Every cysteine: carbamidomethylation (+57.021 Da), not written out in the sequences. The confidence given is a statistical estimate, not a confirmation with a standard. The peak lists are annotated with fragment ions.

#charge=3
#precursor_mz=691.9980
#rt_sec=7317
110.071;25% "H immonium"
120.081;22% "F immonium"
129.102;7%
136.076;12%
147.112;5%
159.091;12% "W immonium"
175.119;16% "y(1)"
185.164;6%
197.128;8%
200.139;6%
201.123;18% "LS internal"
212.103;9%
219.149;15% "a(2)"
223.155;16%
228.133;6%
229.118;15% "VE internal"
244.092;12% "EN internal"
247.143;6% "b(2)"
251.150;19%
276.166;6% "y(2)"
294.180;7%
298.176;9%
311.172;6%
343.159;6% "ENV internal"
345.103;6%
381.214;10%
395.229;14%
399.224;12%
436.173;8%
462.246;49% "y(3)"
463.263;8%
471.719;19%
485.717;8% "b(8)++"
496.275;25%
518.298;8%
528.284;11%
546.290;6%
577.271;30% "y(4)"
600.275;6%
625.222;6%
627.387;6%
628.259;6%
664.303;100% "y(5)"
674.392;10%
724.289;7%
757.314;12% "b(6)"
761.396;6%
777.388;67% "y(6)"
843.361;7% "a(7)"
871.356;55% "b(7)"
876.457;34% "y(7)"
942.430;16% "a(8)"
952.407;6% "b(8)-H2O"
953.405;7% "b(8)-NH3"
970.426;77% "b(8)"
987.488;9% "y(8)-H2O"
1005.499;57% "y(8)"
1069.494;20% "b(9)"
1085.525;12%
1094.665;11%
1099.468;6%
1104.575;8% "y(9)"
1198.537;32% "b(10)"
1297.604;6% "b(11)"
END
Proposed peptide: VFEDHENVVEVLSDWTR, probability 99%
Modifications: none; Precursor error: -3.9 ppm; Intensity explained: 70%; Bonds covered: 12 of 16; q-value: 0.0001; From protein: Amyloid beta A4 precursor protein-binding family B member 1-interacting protein (Apbb1ip, Q8R5A3); Protein positions: 236-252; Observed mass: 2072.972 Da; Order not shown by the fragments: V1-F2, E3-E6

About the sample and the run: The sample was prepared from Mus musculus. The proteins underwent trypsin digestion. Acquired on Orbitrap Exploris 480 with HCD.